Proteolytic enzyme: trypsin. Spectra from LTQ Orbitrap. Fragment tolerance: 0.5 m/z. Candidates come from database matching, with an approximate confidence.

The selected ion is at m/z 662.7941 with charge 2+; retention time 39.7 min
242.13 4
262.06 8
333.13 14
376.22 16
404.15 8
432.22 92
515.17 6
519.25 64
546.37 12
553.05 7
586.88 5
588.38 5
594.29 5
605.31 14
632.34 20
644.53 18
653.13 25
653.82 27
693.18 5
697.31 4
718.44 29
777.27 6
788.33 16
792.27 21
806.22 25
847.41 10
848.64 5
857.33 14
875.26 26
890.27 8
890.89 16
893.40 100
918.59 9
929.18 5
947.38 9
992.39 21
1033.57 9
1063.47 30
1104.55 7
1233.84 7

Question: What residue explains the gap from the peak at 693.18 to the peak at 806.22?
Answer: The residue matching the gap of 113.04 is leucine or isoleucine (L/I), residue mass 113.08.

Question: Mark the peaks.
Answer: 519.25 [y4]; 632.34 [y5 +L]; 792.27 [y6 +C[+57.0215]]; 893.40 [y7 +T]; 992.39 [y8 +V]; 1063.47 [y9 +A]; 262.06 [b2 +TC[+57.0215]]; 333.13 [b3 +A]; 693.18 [b6 +VTC[+57.0215]]; 806.22 [b7 +L]; 515.17 [b5-H2O]; 788.33 [b7-H2O]; 404.15 [a4]; 432.22 [y3 or b4]; 653.82 [precursor-H2O++]

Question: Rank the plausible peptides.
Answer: TC[+57.0215]AVTC[+57.0215]LSPC[+57.0215]R
Assignment confidence: 99%

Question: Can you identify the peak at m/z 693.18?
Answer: The m/z 693.18 peak is b6, meaning the first 6 residues (TCAVTC), charge 1+.

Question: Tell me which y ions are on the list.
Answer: y4, y5, y6, y7, y8 and y9.

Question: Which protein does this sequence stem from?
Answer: Spider venom protein (NPIL_275751, A0A8X6U5C5), residues 558 to 568.

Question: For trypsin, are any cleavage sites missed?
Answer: No.